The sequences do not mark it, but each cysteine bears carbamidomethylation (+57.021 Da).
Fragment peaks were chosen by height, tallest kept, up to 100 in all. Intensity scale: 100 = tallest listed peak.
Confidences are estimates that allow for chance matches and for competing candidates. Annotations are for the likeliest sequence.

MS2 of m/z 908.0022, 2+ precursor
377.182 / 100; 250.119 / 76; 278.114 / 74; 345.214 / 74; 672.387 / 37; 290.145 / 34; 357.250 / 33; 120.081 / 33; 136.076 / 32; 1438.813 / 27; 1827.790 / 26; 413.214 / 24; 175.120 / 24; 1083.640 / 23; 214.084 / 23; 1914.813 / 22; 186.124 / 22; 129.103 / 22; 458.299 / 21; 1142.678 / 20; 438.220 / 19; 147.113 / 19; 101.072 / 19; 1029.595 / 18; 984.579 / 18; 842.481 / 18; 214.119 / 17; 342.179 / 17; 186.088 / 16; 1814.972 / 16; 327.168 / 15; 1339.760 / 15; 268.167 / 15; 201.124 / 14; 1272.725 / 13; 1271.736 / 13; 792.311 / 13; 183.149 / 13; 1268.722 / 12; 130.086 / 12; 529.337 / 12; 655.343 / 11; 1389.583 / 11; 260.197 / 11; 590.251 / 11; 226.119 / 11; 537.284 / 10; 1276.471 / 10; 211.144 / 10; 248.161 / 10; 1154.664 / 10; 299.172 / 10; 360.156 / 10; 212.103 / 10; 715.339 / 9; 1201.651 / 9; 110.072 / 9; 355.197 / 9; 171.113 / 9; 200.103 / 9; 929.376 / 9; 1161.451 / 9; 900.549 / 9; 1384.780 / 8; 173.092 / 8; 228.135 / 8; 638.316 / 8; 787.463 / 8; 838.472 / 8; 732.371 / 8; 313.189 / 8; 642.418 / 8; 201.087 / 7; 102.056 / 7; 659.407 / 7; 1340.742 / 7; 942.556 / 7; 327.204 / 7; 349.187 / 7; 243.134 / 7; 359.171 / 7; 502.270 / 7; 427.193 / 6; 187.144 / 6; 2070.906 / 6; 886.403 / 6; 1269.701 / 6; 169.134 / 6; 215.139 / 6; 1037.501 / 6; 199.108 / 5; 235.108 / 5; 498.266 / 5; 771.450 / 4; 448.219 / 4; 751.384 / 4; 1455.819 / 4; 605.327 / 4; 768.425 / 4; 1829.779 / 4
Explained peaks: {"y1 +K": 147.11, "y2 +T": 248.16, "y3 +P": 345.21, "y4 +L": 458.30, "y5 +A": 529.34, "y6 +L": 642.42, "y9 +ENV": 984.58, "y10 +V": 1083.64, "y12 +NA": 1268.72, "y13 +A": 1339.76, "b2 +NY": 278.11, "b3 +V": 377.18, "b7": 732.37, "y1-H2O": 129.10, "y1-NH3": 130.09, "y3-H2O": 327.20, "b3-H2O": 359.17, "b3-NH3": 360.16, "b7-NH3": 715.34, "a2": 250.12, "a3": 349.19, "int VA": 171.11, "int LP-CO": 183.15, "int AN": 186.09, "int NV-CO": 186.12, "int PT": 199.11, "int LP": 211.14, "int NV": 214.12, "immonium E": 102.06, "immonium Y": 136.08}
Top candidate: NYVVANAVENVLALPTK
Probability: 99%
Molecular formula: C82H135N21O25 | Matched intensity: 44% | Bond coverage: 12 of 16 | Order not fixed by the main ion series: N1-Y2, N6-A7, E9-V11

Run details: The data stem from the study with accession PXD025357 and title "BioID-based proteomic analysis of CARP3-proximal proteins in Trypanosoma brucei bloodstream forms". This one is from Trypanosoma brucei. Sample conditions: material: cells; time: bloodstream form. Digestion enzyme: trypsin. What were the spectra measured on? Q Exactive. Processing: isotope clusters collapsed and converted to charge 1; other peaks left as measured.